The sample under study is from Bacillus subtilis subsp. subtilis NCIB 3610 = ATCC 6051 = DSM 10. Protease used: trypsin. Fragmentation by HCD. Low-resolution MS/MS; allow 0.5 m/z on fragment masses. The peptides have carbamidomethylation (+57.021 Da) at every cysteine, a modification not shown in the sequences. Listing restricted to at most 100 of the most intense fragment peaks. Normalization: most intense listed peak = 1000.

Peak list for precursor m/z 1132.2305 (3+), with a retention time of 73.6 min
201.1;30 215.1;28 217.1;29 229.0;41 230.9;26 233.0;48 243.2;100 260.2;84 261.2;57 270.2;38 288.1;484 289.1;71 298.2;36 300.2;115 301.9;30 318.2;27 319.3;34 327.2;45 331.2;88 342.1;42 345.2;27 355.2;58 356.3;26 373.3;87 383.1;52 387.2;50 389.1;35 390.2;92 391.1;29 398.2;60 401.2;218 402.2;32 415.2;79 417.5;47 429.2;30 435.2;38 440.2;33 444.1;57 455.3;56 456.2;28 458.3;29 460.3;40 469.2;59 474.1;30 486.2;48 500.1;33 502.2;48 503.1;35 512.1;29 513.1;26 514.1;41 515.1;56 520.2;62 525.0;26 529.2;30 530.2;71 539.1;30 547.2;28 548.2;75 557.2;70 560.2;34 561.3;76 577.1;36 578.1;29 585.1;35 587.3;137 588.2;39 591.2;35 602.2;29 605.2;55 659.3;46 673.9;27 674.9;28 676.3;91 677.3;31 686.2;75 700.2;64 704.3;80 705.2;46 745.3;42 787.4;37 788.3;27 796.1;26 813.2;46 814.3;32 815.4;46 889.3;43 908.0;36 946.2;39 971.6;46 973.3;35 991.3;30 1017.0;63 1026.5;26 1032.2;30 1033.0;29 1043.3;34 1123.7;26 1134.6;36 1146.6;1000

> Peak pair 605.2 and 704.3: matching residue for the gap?
The interval measures 99.1 and matches valine (V), residue mass 99.1.

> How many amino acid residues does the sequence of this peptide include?
Residues: 31.

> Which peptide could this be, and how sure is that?
TGELFGVTDALPMWVADMDFRAPEAITEALK
Estimated confidence: 0.99

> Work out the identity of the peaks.
- y2-NH3, 243.2
- y2, 260.2
- b3, 288.1
- y3, 331.2
- y7^2 or a4, 373.3
- b4-H2O, 383.1
- b4, 401.2
- b4 isotope, 402.2
- y4, 460.3
- b5, 548.2
- y5, 561.3
- b6-H2O, 587.3
- b6-H2O isotope, 588.2
- b6, 605.2
- a7, 676.3
- b7, 704.3
- b7 isotope, 705.2
- y9, 971.6

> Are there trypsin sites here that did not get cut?
Cleavage did not occur after R21; the total is 1.

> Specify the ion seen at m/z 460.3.
You are looking at y4 at m/z 460.3, which corresponds to the last 4 residues (EALK), charge 1+.

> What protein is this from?
Cystathionine beta-lyase PatB (patB, Q08432), residues 20 to 50.

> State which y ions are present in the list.
y2, y3, y4, y5 and y9.